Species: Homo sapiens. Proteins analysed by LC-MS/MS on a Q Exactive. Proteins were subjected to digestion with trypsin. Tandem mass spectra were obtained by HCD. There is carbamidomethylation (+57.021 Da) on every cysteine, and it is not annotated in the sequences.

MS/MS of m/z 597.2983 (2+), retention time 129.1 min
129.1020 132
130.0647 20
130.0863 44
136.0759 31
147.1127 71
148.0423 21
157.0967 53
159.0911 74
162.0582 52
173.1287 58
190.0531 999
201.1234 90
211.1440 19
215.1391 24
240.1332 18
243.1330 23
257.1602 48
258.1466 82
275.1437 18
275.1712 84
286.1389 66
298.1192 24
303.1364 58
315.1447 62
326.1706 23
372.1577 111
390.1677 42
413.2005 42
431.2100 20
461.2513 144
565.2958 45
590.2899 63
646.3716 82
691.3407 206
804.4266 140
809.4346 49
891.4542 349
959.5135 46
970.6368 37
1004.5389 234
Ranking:
1. [Acetyl]-M[Oxidation]ISITEWQK	confident, 99%
Molecular formula: C53H84N12O17S | Precursor error: +1.9 ppm | Bonds covered: 8 of 8 | From protein: Vesicle transport protein GOT1A (GOLT1A, Q6ZVE7) | Position in protein: 1-9 | Protein's organism: Homo sapiens | Neutral mass: 1192.582 Da | Order not fixed by the main ion series: none
Peak identities: y1-H2O 129.1020; y1-NH3 130.0863; y1 147.1127; immonium W 159.0911; a1 162.0582; int IS-CO 173.1287; b1 190.0531; int IS 201.1234; int IT 215.1391; y2-H2O 257.1602; y2-NH3 258.1466; a2 275.1437; y2 275.1712; b2 303.1364; int WQ 315.1447; b3-CH4SO 326.1706; b3-H2O 372.1577; b3 390.1677; int SITE 431.2100; y3 461.2513; parent-CH4SO++ 565.2958; y4 590.2899; y5 691.3407; y6 804.4266; y7 891.4542; y8 1004.5389